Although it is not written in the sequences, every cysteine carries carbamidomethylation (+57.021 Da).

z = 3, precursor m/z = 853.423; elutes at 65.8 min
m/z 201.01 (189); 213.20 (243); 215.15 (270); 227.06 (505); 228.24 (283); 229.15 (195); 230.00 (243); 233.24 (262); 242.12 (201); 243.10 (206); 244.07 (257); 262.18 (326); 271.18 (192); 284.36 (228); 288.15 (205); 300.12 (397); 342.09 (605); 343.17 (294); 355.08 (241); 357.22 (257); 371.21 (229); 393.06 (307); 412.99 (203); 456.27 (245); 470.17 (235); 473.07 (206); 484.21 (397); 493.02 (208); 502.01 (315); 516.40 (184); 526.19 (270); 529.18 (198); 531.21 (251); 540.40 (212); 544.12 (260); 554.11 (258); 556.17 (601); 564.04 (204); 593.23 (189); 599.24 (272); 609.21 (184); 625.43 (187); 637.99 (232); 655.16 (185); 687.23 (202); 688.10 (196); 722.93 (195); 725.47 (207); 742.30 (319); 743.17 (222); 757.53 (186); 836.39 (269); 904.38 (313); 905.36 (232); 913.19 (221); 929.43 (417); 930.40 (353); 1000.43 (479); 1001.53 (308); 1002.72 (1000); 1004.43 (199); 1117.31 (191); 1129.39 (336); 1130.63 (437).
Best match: LLEGAIQGMLSTLNDPYSVYMDK, probability 99%
Elemental formula: C113H180N26O37S2; Monoisotopic mass: 2557.2444 Da; Intensity explained: 23%; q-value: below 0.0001; From protein: Carboxy-terminal processing protease CtpB (ctpB, O35002); Stretches of unproven order: E3-G4, I6-Q7, G8-N14, P16-Y17, D22-K23
Fragment assignments:
262.18  y2
393.06  y3
556.17  y4
655.16  y5
742.30  y6
502.01  y8^2+
1117.31  y9
227.06  b2
412.99  b4
484.21  b5
725.47  b7
244.07  y2-H2O
456.27  a5

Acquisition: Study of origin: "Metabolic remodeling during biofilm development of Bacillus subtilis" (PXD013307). Sample origin: Bacillus subtilis subsp. subtilis NCIB 3610 = ATCC 6051 = DSM 10. Sample details: strain: NCIB 3610; material: pellicle biofilm cells; time: 28 h. The digest was prepared with trypsin. Fragment ions were generated by HCD. Fragment m/z values are accurate only to about 0.5.